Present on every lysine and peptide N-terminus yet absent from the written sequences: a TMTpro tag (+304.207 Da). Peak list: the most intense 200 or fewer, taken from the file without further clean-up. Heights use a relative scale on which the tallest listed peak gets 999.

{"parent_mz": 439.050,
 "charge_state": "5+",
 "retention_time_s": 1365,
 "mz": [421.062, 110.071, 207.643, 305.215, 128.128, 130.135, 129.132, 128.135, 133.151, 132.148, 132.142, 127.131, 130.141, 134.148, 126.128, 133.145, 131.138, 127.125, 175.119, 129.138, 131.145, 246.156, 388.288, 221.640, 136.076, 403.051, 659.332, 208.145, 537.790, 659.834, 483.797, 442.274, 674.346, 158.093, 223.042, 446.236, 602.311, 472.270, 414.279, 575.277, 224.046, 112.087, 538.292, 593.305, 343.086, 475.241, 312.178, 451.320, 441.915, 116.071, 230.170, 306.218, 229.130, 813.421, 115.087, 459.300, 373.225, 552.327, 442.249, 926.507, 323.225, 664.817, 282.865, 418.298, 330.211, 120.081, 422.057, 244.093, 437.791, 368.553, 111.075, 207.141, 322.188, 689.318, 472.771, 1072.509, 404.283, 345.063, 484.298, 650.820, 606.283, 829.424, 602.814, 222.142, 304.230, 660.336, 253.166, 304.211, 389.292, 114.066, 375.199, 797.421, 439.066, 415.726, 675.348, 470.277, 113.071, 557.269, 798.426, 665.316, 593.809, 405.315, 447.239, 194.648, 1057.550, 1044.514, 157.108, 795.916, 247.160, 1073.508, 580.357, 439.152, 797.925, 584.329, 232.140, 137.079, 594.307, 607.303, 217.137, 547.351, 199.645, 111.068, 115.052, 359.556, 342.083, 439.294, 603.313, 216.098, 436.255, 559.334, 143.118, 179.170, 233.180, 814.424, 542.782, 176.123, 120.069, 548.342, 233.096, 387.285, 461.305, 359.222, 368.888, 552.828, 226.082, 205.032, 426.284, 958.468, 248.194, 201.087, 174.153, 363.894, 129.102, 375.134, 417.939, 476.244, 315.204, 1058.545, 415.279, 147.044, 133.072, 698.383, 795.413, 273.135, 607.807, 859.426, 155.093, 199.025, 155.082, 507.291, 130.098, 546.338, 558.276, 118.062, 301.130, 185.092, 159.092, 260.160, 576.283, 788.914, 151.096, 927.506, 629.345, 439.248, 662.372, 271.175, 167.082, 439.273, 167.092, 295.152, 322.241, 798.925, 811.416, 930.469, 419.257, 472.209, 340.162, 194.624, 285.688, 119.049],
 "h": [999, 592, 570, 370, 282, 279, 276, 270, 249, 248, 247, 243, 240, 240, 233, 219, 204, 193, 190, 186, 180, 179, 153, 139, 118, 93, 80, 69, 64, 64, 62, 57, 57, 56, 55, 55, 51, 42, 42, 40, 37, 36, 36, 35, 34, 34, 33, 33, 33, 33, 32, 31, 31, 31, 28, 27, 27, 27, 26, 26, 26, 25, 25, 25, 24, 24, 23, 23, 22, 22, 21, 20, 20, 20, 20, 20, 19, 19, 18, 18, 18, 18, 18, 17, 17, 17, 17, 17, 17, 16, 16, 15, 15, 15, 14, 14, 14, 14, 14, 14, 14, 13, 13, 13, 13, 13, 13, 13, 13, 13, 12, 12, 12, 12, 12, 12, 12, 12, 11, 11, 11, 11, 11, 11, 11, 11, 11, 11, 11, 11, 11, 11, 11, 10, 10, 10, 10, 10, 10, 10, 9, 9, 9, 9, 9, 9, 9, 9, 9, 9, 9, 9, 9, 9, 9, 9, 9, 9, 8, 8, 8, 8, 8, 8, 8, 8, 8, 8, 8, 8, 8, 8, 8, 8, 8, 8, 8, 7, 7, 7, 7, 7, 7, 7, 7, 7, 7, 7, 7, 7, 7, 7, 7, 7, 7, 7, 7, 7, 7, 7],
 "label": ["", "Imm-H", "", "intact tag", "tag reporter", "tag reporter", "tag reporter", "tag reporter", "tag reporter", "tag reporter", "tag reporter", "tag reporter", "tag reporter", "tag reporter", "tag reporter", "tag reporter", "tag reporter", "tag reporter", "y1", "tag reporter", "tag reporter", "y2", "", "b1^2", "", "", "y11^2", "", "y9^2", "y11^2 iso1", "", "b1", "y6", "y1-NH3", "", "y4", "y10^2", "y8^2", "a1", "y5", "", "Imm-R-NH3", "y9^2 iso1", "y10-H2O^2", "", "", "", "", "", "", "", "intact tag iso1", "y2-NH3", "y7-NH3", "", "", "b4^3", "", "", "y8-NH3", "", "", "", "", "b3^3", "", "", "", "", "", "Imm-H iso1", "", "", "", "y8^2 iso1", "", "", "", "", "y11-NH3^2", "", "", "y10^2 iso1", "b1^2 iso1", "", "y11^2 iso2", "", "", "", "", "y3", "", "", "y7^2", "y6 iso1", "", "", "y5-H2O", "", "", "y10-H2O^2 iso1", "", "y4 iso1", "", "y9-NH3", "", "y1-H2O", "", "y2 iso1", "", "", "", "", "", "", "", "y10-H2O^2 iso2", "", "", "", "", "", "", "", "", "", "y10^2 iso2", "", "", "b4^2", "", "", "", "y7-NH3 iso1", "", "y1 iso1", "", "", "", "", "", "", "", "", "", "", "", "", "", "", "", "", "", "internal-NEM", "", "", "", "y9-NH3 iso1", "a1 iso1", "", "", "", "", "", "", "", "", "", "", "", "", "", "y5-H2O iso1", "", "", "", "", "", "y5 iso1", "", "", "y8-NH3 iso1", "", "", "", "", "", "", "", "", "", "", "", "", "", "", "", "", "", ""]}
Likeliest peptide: HKNEMLRVEAEAR, 0.99
PTMs: only the fixed ones | Molecular formula: C81[13C]14H161N25[15N]4O27S | From protein: ATPase family AAA domain-containing protein 3A (ATAD3A, Q9NVI7) | Protein positions: 182-194 | Organism: Homo sapiens

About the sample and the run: The sample derives from Homo sapiens. Sample conditions: strain: LNCaP; material: nuclear lysate. The digesting enzyme was trypsin. Fragment spectra were generated by HCD and measured on Orbitrap Exploris 480.